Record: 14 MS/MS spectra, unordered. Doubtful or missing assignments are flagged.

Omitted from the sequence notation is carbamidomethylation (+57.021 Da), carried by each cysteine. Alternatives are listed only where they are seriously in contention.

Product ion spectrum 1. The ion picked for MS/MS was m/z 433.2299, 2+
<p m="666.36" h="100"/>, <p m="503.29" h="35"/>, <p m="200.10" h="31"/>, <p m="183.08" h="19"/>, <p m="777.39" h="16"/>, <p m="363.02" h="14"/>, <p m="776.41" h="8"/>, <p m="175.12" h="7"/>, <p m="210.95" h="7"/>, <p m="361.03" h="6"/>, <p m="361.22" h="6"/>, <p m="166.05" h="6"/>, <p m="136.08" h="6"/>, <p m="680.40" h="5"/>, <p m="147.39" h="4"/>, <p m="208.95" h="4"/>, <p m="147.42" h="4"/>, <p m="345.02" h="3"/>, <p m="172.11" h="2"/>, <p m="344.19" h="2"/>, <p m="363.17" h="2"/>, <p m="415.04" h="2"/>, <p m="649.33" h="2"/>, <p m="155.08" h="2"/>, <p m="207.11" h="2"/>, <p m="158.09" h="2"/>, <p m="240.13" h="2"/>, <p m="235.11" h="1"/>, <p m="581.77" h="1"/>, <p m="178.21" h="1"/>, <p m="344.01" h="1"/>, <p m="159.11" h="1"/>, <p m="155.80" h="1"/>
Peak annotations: 175.12 y1, 361.22 y3, 503.29 y5, 666.36 y6, 200.10 b2, 363.17 b3, 158.09 y1-NH3, 344.19 y3-NH3, 649.33 y6-NH3, 776.41 y7-H2O, 777.39 y7-NH3, 183.08 b2-NH3, 172.11 a2, 207.11 YA-CO internal, 235.11 YA internal, 136.08 imm. Y
Best candidate: AQYAASVR
Estimated confidence: possible

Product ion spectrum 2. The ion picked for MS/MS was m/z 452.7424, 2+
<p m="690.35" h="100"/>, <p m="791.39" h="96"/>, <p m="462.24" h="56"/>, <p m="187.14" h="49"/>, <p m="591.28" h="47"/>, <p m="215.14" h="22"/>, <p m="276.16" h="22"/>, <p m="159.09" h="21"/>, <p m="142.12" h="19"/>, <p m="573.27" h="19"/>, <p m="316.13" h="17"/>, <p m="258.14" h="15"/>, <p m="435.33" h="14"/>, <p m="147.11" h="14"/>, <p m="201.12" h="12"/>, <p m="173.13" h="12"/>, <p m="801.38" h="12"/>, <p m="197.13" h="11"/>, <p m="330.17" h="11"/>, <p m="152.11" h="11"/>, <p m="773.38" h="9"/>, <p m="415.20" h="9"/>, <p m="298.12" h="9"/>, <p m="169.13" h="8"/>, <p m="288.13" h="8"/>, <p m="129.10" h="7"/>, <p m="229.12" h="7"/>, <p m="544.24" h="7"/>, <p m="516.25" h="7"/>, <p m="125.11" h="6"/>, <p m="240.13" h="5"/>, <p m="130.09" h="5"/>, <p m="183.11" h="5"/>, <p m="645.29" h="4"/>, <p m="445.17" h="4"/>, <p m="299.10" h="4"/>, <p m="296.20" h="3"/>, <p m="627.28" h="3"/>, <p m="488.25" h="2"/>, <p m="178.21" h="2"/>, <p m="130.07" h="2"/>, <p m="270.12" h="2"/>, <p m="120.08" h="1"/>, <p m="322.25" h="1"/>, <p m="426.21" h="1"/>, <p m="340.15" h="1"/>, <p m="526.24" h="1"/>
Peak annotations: 147.11 y1, 276.16 y2, 462.24 y3, 591.28 y4, 690.35 y5, 791.39 y6, 215.14 b2, 129.10 y1-H2O, 130.09 y1-NH3, 258.14 y2-H2O, 573.27 y4-H2O, 773.38 y6-H2O, 197.13 b2-H2O, 296.20 b3-H2O, 187.14 a2, 173.13 TV-CO internal, 183.11 TV-H2O internal, 201.12 TV internal, 229.12 VE internal, 288.13 EW-CO internal, 298.12 EW-H2O internal, 316.13 EW internal, 330.17 TVE internal, 415.20 VEW internal, 445.17 EWE internal, 516.25 TVEW internal, 544.24 VEWE internal, 159.09 imm. W
Best candidate: LTVEWEK
Estimated confidence: confident
Modified residues: none; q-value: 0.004

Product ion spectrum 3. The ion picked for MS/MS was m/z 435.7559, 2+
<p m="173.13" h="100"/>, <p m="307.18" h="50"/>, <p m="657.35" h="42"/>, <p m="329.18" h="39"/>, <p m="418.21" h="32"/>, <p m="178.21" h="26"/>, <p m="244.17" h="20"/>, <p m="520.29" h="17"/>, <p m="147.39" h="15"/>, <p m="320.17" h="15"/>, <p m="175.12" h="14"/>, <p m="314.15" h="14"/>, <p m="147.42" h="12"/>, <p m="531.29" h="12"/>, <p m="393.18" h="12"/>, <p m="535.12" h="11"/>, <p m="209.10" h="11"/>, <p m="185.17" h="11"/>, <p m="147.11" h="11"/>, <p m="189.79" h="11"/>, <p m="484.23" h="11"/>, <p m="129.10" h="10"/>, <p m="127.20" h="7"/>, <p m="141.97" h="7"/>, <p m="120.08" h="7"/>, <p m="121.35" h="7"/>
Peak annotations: no ion series assigned
Best candidate: unidentified

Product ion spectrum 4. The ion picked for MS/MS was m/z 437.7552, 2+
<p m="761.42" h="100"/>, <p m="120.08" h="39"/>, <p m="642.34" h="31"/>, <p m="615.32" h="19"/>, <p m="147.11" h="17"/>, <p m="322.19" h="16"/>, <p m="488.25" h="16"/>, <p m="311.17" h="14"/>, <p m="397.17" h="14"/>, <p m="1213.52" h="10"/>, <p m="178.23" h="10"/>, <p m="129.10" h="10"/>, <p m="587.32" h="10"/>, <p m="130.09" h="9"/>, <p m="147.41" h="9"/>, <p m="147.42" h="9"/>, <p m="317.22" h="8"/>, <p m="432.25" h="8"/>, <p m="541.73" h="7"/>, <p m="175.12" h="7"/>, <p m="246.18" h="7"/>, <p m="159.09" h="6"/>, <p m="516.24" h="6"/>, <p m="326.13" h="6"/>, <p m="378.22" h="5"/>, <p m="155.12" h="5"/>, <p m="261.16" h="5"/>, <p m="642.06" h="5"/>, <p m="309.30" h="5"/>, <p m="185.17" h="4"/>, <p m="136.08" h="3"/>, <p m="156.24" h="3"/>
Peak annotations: no ion series assigned
Best candidate: no confident match

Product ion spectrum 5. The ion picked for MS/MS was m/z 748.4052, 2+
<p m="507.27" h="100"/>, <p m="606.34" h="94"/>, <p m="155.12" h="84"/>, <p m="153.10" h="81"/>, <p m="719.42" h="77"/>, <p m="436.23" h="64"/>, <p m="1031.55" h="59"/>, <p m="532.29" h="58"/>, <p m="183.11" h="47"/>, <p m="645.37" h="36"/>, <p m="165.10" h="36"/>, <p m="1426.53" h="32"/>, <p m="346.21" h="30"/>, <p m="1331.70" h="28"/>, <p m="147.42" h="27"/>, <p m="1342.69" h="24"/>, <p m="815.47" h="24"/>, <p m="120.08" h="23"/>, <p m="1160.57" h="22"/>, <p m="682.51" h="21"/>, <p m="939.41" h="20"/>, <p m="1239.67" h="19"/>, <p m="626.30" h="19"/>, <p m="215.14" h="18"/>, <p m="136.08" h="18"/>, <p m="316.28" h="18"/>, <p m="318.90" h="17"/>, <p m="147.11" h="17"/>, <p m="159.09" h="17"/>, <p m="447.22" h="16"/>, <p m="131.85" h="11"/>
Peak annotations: no ion series assigned
Best candidate: no peptide assigned

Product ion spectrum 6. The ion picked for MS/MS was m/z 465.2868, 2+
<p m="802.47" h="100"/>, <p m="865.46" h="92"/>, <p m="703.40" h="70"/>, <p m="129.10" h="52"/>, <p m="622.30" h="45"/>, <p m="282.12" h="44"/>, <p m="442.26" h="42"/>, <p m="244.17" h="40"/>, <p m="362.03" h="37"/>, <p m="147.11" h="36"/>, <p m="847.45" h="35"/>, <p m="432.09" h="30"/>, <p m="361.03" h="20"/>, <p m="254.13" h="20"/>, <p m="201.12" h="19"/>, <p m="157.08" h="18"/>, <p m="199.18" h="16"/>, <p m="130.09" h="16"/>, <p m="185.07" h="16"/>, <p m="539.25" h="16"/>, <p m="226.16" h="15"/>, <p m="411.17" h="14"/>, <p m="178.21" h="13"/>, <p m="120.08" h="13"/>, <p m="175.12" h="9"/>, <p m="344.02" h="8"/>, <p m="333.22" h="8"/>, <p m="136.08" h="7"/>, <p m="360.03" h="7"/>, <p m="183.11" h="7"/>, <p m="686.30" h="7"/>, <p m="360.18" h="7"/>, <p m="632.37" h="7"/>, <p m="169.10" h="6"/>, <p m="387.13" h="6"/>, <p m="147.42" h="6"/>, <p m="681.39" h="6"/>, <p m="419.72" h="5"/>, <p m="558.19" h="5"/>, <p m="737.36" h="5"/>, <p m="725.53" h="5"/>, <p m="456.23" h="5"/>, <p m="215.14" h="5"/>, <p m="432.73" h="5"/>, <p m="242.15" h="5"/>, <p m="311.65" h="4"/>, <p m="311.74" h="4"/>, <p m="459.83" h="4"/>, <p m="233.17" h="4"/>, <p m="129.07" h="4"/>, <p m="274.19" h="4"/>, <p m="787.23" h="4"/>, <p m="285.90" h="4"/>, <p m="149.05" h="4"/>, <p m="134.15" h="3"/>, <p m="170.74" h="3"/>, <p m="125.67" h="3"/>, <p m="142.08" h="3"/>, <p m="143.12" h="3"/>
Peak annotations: no ion series assigned
Best candidate: not identified

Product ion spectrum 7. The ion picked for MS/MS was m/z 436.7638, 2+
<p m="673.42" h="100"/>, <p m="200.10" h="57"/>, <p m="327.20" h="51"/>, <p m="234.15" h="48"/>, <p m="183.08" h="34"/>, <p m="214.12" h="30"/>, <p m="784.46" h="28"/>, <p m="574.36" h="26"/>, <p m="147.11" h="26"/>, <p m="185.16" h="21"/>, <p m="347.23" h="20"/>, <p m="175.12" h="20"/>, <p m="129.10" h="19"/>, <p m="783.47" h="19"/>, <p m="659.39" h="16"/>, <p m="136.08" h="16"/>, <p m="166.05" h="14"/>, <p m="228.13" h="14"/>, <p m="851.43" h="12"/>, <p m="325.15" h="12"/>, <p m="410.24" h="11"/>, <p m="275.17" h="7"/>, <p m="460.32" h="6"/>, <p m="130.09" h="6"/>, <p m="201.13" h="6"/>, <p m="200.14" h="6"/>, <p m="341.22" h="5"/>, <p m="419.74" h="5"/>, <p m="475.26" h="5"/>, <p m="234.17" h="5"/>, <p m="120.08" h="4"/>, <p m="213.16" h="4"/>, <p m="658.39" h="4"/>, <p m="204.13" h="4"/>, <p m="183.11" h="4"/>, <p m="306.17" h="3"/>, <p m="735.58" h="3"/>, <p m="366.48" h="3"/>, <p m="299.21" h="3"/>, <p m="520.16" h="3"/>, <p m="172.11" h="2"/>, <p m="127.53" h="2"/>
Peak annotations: 147.11 y1, 234.15 y2, 347.23 y3, 460.32 y4, 574.36 y5, 673.42 y6, 200.10 b2, 129.10 y1-H2O, 130.09 y1-NH3, 783.47 y7-H2O, 784.46 y7-NH3, 183.08 b2-NH3, 172.11 a2, 183.11 IS-H2O internal, 200.14 QV-CO internal, 201.13 IS internal, 214.12 VN internal, 228.13 QV internal, 327.20 VNL internal, 341.22 NLI internal
Best candidate: AQVNLISK
Estimated confidence: confident
Modified residues: none; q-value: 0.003

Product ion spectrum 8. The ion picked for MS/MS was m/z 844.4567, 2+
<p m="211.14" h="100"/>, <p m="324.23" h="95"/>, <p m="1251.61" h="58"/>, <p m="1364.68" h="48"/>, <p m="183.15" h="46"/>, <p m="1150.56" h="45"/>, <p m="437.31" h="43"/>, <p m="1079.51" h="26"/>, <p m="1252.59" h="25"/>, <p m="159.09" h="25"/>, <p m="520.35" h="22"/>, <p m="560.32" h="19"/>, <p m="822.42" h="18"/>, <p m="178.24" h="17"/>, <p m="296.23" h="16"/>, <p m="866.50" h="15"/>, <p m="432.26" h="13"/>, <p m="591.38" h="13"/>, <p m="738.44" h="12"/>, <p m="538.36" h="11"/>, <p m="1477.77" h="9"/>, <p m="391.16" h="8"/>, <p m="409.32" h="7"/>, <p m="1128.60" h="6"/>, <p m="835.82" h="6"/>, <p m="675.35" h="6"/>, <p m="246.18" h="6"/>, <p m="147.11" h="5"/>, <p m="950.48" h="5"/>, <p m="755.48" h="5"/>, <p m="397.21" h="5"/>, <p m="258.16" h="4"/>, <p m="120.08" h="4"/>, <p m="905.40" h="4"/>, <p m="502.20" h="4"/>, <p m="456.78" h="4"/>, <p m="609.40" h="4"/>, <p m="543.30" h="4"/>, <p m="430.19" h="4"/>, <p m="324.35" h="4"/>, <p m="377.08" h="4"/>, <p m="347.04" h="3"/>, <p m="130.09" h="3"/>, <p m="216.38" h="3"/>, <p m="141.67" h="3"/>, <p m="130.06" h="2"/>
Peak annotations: no ion series assigned
Best candidate: not identified

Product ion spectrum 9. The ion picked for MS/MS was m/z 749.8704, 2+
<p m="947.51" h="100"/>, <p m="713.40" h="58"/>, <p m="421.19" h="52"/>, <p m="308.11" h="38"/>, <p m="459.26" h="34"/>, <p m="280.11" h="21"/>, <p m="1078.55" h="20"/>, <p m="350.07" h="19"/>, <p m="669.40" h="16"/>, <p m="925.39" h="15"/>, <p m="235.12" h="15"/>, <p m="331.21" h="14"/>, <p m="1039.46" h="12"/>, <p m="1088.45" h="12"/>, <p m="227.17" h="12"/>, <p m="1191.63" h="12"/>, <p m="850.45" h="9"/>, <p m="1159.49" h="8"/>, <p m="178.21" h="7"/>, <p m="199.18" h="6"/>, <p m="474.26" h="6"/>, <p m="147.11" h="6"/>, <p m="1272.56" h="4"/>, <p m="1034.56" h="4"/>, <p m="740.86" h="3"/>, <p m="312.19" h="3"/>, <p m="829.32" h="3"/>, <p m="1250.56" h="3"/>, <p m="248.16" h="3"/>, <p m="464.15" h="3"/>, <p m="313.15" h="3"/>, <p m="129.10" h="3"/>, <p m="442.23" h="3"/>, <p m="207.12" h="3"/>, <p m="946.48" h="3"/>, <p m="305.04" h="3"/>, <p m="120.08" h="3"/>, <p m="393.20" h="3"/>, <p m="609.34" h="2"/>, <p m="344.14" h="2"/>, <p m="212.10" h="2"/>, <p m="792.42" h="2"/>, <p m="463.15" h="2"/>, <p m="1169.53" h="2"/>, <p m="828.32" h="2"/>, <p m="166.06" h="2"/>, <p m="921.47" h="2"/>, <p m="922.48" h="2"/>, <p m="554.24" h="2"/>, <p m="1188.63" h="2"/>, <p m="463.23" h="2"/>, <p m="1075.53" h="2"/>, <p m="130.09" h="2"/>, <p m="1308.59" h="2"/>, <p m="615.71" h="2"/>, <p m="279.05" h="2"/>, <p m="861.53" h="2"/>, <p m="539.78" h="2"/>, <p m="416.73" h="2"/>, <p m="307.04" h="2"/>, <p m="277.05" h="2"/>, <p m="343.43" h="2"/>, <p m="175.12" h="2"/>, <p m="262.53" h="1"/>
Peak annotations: 175.12 y1, 331.21 y3, 713.40 y7, 850.45 y8, 947.51 y9, 474.26 y9++, 1078.55 y10, 539.78 y10++, 1191.63 y11, 308.11 b2, 421.19 b3, 416.73 y8-H2O++, 280.11 a2, 393.20 a3, 740.86 precursor-H2O++, 207.12 PH-CO internal, 235.12 PH internal, 120.08 imm. F
Best candidate: CFLMPHPGLDVGR
Estimated confidence: probable
Modified residues: only the fixed ones; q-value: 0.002

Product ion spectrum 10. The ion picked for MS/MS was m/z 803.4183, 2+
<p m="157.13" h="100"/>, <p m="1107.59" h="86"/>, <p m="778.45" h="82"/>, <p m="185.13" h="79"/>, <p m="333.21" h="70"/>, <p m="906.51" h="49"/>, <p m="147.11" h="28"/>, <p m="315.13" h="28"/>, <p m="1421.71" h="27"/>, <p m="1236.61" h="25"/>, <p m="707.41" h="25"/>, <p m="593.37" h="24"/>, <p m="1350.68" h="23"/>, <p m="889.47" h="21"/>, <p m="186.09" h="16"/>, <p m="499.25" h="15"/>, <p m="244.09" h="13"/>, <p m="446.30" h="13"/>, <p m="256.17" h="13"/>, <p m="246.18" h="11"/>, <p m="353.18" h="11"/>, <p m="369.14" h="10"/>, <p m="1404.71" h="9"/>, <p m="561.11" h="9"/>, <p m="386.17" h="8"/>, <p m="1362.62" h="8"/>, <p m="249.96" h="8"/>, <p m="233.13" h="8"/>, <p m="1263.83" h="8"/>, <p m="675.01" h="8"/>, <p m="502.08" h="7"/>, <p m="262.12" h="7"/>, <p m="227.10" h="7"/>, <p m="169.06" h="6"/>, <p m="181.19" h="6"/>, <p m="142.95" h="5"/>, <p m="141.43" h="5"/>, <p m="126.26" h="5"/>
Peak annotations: no ion series assigned
Best candidate: no confident match

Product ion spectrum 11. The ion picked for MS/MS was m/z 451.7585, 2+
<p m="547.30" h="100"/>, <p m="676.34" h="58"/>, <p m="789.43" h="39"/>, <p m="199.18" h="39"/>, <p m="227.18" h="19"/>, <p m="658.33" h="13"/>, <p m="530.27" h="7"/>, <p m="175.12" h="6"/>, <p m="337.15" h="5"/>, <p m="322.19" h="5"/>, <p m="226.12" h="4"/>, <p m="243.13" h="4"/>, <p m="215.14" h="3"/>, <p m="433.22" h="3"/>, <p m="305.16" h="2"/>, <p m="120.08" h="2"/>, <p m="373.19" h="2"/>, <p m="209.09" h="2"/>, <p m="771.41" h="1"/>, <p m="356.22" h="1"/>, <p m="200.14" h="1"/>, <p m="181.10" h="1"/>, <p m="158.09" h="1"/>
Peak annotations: 175.12 y1, 322.19 y2, 547.30 y4, 676.34 y5, 789.43 y6, 227.18 b2, 356.22 b3, 158.09 y1-NH3, 305.16 y2-NH3, 433.22 y3-NH3, 530.27 y4-NH3, 658.33 y5-H2O, 771.41 y6-H2O, 199.18 a2, 215.14 LE-CO internal, 226.12 PQ internal, 243.13 LE internal, 373.19 PQF internal, 120.08 imm. F
Best candidate: ILEPQFR
Estimated confidence: probable
Modified residues: none; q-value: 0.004

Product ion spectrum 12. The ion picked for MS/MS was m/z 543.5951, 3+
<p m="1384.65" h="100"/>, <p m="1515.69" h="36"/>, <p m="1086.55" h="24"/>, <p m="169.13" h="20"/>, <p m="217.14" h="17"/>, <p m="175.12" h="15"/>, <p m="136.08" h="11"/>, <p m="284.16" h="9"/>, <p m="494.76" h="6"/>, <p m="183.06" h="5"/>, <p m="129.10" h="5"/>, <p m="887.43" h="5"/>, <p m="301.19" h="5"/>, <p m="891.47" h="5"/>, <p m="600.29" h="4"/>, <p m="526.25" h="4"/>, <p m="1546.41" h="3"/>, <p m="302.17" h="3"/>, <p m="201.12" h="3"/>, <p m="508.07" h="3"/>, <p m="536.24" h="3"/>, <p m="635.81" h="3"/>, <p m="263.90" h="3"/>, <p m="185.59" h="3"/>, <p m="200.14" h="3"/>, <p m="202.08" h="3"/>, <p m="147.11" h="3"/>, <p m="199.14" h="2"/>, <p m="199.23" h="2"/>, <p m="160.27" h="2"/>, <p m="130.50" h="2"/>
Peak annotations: no ion series assigned
Best candidate: unknown

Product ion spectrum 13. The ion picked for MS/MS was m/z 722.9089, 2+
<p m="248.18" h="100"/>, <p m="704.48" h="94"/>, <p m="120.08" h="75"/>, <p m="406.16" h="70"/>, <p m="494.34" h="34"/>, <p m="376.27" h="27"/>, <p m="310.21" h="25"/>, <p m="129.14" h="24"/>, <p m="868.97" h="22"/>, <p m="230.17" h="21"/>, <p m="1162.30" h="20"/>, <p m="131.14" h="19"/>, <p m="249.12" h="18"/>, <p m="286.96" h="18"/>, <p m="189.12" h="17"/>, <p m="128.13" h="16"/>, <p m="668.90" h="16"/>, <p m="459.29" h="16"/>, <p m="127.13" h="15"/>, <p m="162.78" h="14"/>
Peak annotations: no ion series assigned
Best candidate: unassigned

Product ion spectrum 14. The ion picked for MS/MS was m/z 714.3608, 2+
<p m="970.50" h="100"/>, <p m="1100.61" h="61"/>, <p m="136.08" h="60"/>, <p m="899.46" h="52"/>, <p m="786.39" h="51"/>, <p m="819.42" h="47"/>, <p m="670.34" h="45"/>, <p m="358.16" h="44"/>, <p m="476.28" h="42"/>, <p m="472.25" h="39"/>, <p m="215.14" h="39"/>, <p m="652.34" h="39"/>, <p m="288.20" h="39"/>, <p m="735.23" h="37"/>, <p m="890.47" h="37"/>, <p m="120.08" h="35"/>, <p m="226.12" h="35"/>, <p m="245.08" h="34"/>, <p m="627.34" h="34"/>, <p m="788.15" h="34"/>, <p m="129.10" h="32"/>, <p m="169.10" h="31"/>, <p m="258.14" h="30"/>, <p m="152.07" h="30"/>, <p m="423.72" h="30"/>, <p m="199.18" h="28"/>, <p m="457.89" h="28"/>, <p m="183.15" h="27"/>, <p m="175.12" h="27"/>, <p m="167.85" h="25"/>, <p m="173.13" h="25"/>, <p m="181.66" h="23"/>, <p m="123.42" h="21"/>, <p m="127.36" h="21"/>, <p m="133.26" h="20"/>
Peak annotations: no ion series assigned
Best candidate: none found

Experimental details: Species listed for the study: Spodoptera frugiperda and Trichoplusia ni. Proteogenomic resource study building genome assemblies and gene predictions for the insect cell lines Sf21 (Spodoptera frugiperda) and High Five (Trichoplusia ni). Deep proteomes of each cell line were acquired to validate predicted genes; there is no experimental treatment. Protease for the digest: trypsin. Peaks come from MaxQuant's processed lists, in which most multiply charged fragments are given as 1+.